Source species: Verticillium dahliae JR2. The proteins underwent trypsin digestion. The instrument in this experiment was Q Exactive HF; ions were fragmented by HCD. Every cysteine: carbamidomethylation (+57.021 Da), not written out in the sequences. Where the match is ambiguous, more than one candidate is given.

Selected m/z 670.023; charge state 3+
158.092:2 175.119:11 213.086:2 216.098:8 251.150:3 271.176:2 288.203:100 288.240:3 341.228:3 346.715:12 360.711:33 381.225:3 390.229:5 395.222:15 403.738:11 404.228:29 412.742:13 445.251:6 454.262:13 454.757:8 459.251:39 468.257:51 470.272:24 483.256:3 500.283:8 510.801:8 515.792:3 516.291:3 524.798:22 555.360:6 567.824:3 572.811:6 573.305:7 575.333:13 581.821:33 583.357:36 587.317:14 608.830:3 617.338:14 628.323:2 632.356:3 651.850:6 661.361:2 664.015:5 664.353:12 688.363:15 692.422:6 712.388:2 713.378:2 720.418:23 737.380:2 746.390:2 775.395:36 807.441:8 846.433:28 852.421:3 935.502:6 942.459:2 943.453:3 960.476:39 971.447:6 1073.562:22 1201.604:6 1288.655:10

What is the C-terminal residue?
It is arginine (R).

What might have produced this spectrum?
RAIELHSQLNASTSPDLR (prob. 99%)

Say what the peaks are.
  158.092 y1-NH3
  175.119 y1
  213.086 PD internal
  216.098 SQ internal
  251.150 LH internal
  271.176 y2-NH3
  288.203 y2
  341.228 b3
  360.711 b6++
  395.222 b7-H2O++
  404.228 b7++
  459.251 b8-H2O++
  468.257 b8++
  470.272 b4
  483.256 y4-NH3
  500.283 y4
  515.792 b9-H2O++
  516.291 b9-NH3++
  524.798 b9++
  555.360 a5
  572.811 b10-H2O++
  573.305 b10-NH3++
  581.821 b10++
  583.357 b5
  587.317 y5
  608.830 b11-NH3++
  617.338 b11++
  651.850 b12-H2O++
  664.015 p-H2O+++
  664.353 p-NH3+++
  688.363 y6
  692.422 a6
  720.418 b6
  746.390 b14-NH3++
  775.395 y7
  807.441 b7
  846.433 y8
  852.421 b16-NH3++
  935.502 b8
  942.459 y9-H2O
  943.453 y9-NH3
  960.476 y9
  1073.562 y10
  1288.655 y12

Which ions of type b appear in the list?
b3, b4, b5, b6, b7, b8, b9, b10 and b11.

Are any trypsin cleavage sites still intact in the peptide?
missed=1; after R1.

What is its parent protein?
Amidohydrolase 3 domain-containing protein (BJF96_g3281, A0AA44WLK9), residues 279 to 296 (other genes whose proteins hold it: 1).

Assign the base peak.
m/z 288.203: y2, the last 2 residues (LR), charge 1+.